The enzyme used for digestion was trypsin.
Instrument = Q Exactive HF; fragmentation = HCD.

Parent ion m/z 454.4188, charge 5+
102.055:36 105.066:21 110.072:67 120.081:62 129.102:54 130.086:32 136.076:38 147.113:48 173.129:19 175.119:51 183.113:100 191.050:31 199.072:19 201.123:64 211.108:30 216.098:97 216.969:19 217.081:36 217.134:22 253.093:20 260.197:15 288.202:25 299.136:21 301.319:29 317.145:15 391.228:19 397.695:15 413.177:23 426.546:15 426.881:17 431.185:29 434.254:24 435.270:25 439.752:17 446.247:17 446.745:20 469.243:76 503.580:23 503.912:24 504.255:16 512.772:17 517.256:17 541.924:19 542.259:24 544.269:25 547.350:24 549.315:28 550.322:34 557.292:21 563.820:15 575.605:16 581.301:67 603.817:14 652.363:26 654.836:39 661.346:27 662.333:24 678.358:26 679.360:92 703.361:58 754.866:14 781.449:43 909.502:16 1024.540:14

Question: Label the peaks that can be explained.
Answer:
* 110.072 = imm. H
* 120.081 = imm. F
* 129.102 = y1-H2O
* 130.086 = y1-NH3
* 147.113 = y1
* 199.072 = b2-NH3
* 216.098 = b2
* 217.081 = int. TD
* 253.093 = int. HD
* 299.136 = b3-H2O
* 317.145 = b3
* 391.228 = y6++
* 413.177 = b4-H2O
* 431.185 = b4
* 434.254 = y3
* 446.745 = y7-NH3++
* 469.243 = y11+++
* 503.580 = y12+++
* 503.912 = y12+++ isotope
* 504.255 = y8-NH3++
* 512.772 = y8++
* 541.924 = y13+++
* 542.259 = y13+++ isotope
* 544.269 = b5
* 575.605 = y14+++
* 581.301 = y9++
* 654.836 = y10++
* 703.361 = y11++
* 754.866 = y12++
* 781.449 = y6
* 909.502 = y7
* 1024.540 = y8

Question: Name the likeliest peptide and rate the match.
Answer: SQTNLTDCPFHDQPHLMRK
Confidence in the match: high
Also possible: none close

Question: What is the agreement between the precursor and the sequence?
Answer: The error is 0.0 ppm, given a calculated m/z of 454.4188.

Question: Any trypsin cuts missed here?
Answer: It contains 1, located after R18.

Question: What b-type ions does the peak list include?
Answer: b2, b3, b4 and b5.

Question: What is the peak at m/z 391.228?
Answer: It is y6++ at m/z 391.228: the last 6 residues (PHLMRK), charge 2+.